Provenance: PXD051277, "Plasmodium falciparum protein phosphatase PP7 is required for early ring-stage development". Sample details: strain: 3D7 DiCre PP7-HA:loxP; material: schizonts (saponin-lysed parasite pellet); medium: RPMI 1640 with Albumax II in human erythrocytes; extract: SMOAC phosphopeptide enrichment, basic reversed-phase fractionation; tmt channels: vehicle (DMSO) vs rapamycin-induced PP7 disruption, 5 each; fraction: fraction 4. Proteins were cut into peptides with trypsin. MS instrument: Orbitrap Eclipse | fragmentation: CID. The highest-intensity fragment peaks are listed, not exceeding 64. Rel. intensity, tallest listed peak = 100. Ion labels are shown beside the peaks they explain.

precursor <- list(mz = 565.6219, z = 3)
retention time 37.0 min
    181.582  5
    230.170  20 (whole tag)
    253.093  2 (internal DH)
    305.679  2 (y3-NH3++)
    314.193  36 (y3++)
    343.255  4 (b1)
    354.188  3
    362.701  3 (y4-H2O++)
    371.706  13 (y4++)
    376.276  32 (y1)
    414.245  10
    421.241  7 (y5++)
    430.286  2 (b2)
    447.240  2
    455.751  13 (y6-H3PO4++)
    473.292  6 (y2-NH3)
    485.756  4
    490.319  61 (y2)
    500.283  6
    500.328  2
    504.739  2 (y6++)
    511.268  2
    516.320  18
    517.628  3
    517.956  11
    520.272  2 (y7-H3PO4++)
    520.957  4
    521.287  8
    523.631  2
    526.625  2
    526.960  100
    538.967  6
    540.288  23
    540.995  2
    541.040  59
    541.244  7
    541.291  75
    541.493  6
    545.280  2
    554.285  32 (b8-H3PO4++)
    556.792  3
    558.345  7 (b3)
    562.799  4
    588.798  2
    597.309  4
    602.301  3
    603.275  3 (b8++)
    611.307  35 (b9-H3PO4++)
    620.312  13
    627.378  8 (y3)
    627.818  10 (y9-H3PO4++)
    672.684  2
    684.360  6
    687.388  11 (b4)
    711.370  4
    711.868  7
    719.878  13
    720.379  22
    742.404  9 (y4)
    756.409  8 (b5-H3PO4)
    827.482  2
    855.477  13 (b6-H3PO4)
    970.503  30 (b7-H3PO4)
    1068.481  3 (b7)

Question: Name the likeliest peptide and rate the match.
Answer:
  (tmt)-LSQES(ph)VDHNK(tmt) (99%)